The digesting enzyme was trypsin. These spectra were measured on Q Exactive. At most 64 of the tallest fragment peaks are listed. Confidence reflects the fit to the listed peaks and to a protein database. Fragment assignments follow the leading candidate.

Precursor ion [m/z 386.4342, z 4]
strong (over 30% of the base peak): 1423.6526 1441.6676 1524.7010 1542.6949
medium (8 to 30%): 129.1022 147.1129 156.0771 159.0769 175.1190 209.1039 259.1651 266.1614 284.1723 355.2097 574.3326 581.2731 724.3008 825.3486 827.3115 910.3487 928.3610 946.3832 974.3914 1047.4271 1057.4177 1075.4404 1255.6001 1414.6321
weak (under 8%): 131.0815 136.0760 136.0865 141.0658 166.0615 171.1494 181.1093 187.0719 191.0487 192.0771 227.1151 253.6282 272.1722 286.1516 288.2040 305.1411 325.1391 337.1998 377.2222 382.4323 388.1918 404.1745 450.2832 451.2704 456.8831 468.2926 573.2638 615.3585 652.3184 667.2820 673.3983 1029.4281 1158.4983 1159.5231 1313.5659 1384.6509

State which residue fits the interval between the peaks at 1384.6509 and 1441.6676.
The interval measures 57.0167 and matches glycine (G), residue mass 57.0215.

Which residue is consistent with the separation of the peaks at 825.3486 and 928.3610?
Between the peaks lies a gap of 103.0124, matching cysteine (C), for which the residue mass is 103.0092.

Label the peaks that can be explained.
147.1129 = y(1) +K; 284.1723 = y(2) +H; 355.2097 = y(3) +A; 468.2926 = y(4) +L; 615.3585 = y(5) +F; 1255.6001 = y(10); 1384.6509 = y(11) +E; 1441.6676 = y(12) +G; 159.0769 = b(2) +TG; 573.2638 = b(5) +EER; 825.3486 = b(7) +HD; 928.3610 = b(8) +C; 129.1022 = y(1)-H2O; 266.1614 = y(2)-H2O; 337.1998 = y(3)-H2O; 450.2832 = y(4)-H2O; 451.2704 = y(4)-NH3; 1423.6526 = y(12)-H2O; 141.0658 = b(2)-H2O; 404.1745 = b(7)-H2O++; 910.3487 = b(8)-H2O; 1057.4177 = b(9)-H2O; 131.0815 = a(2); 181.1093 = AH-CO internal; 187.0719 = GE internal; 209.1039 = AH internal; 286.1516 = ER internal

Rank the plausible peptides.
TGEERHDCFLAHK
Estimated confidence: very high